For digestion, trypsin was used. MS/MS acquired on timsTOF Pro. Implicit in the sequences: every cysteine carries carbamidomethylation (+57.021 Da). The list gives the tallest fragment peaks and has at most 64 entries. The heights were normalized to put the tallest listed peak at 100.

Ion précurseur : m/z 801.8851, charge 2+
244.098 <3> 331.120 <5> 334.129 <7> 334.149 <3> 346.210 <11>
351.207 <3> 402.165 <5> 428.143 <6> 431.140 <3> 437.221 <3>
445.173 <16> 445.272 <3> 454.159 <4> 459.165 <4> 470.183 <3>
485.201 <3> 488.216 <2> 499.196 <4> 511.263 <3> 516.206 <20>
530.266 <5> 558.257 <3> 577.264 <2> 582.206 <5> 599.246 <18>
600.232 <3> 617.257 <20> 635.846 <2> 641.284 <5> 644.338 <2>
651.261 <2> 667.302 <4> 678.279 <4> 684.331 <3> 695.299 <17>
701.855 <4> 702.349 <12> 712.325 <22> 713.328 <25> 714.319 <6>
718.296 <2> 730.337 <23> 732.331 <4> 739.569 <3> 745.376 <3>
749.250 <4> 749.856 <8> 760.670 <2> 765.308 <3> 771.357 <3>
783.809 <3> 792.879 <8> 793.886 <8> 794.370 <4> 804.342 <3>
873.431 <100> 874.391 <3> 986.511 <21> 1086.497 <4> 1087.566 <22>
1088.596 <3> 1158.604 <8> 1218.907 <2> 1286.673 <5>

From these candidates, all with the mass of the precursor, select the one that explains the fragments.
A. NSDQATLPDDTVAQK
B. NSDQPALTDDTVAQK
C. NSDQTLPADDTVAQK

Choice A, NSDQATLPDDTVAQK. Counting the matched b and y ions gives 12 for A, 5 for B and 5 for C.

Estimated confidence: 99%
Marked peaks: [(346.21, "y3"), (402.17, "internal SDQA"), (428.14, "b4-NH3"), (437.22, "y8(2+)"), (445.17, "b4"), (445.27, "y4"), (516.21, "b5"), (599.25, "b6-H2O"), (600.23, "b6-NH3"), (617.26, "b6"), (644.34, "y6-NH3"), (702.35, "a7"), (712.33, "b7-H2O"), (730.34, "b7"), (792.88, "p-H2O(2+)"), (873.43, "y8"), (986.51, "y9"), (1087.57, "y10"), (1158.60, "y11"), (1286.67, "y12")]